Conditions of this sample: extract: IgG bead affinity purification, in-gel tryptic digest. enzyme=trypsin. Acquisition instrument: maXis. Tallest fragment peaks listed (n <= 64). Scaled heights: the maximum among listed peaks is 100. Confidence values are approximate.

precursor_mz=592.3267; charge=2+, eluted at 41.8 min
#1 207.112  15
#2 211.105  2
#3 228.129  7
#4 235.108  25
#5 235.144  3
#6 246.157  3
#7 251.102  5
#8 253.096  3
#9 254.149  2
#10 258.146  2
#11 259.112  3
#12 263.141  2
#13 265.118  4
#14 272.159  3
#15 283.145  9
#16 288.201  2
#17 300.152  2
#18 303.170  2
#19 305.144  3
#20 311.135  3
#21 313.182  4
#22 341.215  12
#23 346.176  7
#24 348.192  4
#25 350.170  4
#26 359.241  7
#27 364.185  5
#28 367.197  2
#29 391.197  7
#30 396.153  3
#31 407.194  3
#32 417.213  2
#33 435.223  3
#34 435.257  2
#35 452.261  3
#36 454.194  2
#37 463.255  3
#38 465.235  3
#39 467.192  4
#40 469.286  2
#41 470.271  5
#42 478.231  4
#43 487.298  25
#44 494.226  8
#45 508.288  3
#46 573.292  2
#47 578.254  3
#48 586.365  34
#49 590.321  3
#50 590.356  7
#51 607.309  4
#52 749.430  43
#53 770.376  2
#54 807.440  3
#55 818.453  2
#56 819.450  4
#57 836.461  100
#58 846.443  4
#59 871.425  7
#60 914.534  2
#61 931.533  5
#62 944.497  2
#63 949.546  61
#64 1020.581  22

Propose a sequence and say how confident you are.
YALSYVQIAR [0.99]

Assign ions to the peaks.
207.112	a2
235.108	b2
235.144	int YV-CO
246.157	y2
251.102	int SY
254.149	int ALS-H2O
263.141	int YV
272.159	int ALS
341.215	int VQI
346.176	int LSY-H2O
348.192	b3
350.170	int SYV
359.241	y3
364.185	int LSY
391.197	int YVQ
417.213	b4-H2O
435.223	b4
463.255	int LSYV
469.286	y4-H2O
470.271	y4-NH3
478.231	int SYVQ
487.298	y4
586.365	y5
749.430	y6
818.453	y7-H2O
836.461	y7
931.533	y8-H2O
949.546	y8
1020.581	y9